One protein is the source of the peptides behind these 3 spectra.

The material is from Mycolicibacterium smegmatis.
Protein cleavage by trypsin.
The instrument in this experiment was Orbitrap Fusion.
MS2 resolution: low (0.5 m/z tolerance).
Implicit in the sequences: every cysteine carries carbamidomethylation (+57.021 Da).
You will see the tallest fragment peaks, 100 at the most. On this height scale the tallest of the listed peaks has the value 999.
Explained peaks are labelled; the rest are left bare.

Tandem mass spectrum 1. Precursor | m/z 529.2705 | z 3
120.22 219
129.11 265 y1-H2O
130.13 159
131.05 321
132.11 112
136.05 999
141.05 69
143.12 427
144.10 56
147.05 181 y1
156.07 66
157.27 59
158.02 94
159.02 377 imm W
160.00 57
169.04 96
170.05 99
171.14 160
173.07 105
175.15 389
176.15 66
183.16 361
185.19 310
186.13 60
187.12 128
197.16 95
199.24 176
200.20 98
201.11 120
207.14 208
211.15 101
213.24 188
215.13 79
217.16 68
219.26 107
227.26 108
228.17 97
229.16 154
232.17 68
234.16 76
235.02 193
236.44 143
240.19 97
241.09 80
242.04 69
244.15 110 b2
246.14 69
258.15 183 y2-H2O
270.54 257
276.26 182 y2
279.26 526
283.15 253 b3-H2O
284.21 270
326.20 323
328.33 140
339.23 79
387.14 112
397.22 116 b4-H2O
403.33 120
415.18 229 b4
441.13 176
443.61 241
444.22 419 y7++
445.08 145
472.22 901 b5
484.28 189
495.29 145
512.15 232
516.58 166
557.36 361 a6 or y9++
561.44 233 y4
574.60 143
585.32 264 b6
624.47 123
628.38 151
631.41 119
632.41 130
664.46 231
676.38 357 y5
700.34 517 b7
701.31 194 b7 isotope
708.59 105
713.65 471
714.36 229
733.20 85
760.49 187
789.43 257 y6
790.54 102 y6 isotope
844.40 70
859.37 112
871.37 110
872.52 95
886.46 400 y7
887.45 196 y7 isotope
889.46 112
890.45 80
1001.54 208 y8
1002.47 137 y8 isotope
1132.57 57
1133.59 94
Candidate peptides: {"SRGNGIDPLDWVEK": 0.99}

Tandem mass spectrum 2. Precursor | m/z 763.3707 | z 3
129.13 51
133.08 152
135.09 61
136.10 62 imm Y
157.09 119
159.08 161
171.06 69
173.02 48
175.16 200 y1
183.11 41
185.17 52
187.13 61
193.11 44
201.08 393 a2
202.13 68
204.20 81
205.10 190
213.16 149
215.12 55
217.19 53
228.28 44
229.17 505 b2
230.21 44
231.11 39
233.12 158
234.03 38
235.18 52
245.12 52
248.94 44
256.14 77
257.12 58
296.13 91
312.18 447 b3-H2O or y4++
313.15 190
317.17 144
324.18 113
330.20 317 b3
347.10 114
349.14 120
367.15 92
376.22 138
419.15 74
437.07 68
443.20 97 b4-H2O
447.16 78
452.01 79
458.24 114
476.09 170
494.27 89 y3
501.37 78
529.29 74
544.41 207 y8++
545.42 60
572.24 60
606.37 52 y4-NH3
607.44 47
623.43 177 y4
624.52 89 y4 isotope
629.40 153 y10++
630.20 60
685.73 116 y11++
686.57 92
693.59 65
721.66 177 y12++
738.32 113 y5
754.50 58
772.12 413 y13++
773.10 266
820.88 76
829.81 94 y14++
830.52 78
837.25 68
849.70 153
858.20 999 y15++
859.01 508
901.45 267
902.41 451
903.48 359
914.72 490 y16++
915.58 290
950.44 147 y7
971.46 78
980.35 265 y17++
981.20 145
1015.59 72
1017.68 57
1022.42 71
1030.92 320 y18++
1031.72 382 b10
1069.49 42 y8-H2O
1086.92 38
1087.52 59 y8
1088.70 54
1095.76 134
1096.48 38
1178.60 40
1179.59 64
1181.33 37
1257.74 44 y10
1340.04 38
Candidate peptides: {"VETMLGDTAIAVHPDDERYR": 0.99}

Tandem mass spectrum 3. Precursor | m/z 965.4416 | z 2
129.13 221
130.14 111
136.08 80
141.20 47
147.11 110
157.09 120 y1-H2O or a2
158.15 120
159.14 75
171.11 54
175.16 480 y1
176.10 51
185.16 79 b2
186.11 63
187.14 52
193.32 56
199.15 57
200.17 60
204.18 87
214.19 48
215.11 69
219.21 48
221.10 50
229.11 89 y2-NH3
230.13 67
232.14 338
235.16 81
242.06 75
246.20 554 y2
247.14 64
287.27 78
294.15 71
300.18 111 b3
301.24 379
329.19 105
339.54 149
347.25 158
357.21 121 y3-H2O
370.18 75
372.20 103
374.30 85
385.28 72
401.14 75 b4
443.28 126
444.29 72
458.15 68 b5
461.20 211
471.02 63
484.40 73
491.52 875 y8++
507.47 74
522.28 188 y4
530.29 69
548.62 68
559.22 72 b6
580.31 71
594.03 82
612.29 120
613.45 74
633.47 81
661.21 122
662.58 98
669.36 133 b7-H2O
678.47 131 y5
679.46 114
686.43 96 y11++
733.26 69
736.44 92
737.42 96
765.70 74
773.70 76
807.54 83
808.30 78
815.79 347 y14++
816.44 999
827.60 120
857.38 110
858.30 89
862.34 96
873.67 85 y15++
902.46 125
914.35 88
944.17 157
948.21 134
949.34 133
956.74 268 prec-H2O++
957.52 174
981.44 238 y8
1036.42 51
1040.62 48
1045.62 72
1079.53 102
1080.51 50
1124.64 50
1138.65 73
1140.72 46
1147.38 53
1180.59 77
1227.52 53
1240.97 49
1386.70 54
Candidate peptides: {"IADTGTQFDGMDRFEAR": 0.99}

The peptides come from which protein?
Valine--tRNA ligase (valS, I7G5N8).

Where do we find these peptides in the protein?
VETMLGDTAIAVHPDDERYR (229-248), IADTGTQFDGMDRFEAR (312-328), SRGNGIDPLDWVEK (544-557).

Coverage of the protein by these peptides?
51 of 872 residues covered (6%).